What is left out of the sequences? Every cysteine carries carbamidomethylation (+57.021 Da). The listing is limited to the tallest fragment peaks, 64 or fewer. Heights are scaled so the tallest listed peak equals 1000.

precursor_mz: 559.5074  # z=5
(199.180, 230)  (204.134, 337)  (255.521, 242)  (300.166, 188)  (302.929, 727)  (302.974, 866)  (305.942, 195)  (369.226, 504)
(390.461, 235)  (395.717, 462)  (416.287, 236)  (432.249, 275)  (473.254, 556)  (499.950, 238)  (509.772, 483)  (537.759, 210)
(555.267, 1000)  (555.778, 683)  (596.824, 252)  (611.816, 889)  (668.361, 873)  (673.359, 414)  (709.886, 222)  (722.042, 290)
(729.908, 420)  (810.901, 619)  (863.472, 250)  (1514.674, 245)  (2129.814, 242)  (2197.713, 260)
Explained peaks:
mz,ion
204.13,y2
416.29,y4
673.36,y12 2+
729.91,y13 2+
555.27,b10 2+
611.82,b11 2+
668.36,b12 2+
722.04,b19 3+
Proposed sequence: NRPGPQTRSDLLLSGRDWNTLIVGK, strong
Mods: none
Formula: C121H201N39O37
Calculated monoisotopic mass: 2792.5046 Da
Error: -1.4 ppm
Explained intensity: 35%
Protein: Protein arginine N-methyltransferase 5 (PRMT5, O14744)
Taxon: Homo sapiens
Measured neutral mass: 2792.501 Da

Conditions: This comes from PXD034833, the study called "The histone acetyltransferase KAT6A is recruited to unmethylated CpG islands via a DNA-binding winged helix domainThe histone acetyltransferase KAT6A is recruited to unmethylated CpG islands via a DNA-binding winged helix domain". The sample was obtained from Homo sapiens. Conditions of this sample: strain: HEK293; material: cells; extract: FLAG immunoprecipitation. Enzymatic digestion was performed using trypsin. Fragment spectra were generated by HCD and measured on Q Exactive HF.